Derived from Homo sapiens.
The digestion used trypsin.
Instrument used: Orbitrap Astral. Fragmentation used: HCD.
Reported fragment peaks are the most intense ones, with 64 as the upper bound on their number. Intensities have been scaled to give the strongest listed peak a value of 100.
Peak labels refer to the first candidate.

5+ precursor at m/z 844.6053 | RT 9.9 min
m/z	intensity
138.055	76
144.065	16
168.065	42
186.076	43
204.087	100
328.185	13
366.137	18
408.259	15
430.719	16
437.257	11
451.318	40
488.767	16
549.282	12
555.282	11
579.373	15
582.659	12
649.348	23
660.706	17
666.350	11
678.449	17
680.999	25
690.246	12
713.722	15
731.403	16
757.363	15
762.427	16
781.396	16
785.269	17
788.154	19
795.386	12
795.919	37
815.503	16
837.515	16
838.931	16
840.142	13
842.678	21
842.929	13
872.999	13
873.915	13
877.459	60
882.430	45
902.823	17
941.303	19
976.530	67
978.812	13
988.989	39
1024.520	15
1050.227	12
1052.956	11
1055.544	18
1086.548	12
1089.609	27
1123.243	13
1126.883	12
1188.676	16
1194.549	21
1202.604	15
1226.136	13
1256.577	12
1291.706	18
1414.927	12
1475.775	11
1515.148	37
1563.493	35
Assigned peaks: 451.318 [y1 +K[TMTpro]] | 579.373 [y2 +Q] | 678.449 [y3 +V] | 815.503 [y4 +H] | 408.259 [y4^2] | 666.350 [y8^2] | 781.396 [y10^2 +TE] | 882.430 [y12^2 +SD] | 988.989 [y14^2 +NV] | 649.348 [b3 +[TMTpro]-TEN] | 762.427 [b4 +L] | 877.459 [b5 +D] | 976.530 [b6 +V] | 1089.609 [b7 +I] | 1188.676 [b8 +V] | 873.915 [y12-NH3^2] | 1086.548 [y16-NH3^2] | 138.055 [oxonium HexNAc fragment] | 144.065 [oxonium HexNAc fragment] | 168.065 [oxonium HexNAc-2H2O] | 186.076 [oxonium HexNAc-H2O] | 204.087 [oxonium HexNAc] | 366.137 [oxonium HexHexNAc] | 842.678 [Y1^4] | 1055.544 [Y0^3] | 1123.243 [Y1^3] | 328.185 [internal LDV] | 842.929 [Y1^4+i]
Best hit: [TMTpro]-TENLDVIVN[Glycan:HexNAc2Hex4]VSDTESWDQHVQK[TMTpro] [90%]
Chemical formula: C165[13C]14H286N34[15N]4O77
Theoretical neutral mass: 4217.9983 Da
Intensity explained: 58%
Bonds covered: 13 of 21
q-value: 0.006
Source protein: Sodium/potassium-transporting ATPase subunit beta-2 (ATP1B2, P14415)
Neutral mass: 4217.990 Da
Residues the ladder does not order: T1-N3, N9-V10, S11-D12, T13-E14, S15-Q18